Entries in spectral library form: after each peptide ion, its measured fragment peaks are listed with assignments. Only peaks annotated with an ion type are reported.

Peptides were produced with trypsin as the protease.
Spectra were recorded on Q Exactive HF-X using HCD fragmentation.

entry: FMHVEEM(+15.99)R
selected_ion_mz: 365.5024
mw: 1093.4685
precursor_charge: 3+
x: [102.057,104.054,110.073,120.083,175.122,209.143,237.137,241.114,258.160,269.111,322.160,344.168,368.180,376.695,387.207,399.688,408.693,416.181,442.214,451.205,465.206,474.212,516.249,580.247,615.319,679.318]
abundance: [45,52,297,999,105,21,37,47,62,280,40,22,55,94,57,27,117,72,94,28,26,81,80,58,151,112]
assignment: ["imm E","imm M","imm H","imm F","y1","internal HV-28","internal HV","internal MH-28","y2-64","internal MH","y2","precursor-64(3+)","internal MHV","y6-64(2+)","y3-64","y6-18(2+)","y6(2+)","b3","y7-64(2+)","y3","y7-18(2+)","y7(2+)","y4-64","y4","y5-64","y5"]
Reliability: 99%